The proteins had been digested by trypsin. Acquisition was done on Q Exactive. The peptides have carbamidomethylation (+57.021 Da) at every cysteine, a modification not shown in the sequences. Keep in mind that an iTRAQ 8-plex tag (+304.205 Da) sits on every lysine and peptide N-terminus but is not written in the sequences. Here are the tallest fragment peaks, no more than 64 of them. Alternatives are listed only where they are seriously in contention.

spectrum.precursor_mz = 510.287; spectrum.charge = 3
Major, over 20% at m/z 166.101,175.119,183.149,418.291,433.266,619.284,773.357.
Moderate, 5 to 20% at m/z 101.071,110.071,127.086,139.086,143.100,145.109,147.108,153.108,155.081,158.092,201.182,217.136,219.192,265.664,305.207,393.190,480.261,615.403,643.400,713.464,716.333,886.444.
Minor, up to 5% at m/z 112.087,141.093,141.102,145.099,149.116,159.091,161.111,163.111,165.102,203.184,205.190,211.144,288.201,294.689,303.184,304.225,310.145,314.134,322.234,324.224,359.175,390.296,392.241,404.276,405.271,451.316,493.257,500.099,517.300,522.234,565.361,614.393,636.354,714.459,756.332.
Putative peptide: QPLLGPPESMR - secure, 99%
Modified residues: only the fixed ones
Chemical formula: C60[13C]7H113N18[15N]O19S
Share of listed intensity explained: 55%
Bonds covered: 8 of 10
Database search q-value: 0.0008
Stretches of unproven order: P2-L3, S9-M10
Peak identities:
* 433.266 = b1
* 773.357 = y7
* 175.119 = y1
* 619.284 = y5
* 183.149 = int PL-28
* 886.444 = y8
* 716.333 = y6
* 643.400 = b3
* 101.071 = imm(Q)
* 127.086 = int GP-28
* 615.403 = a3
* 393.190 = y3
* 158.092 = y1-17
* 155.081 = int GP
* 405.271 = a1
* 211.144 = int PL
* 522.234 = y4
* 756.332 = y7-17
* 314.134 = int PES
* 310.145 = y5^2+
* 112.087 = imm(R-17)
* 324.224 = int PLL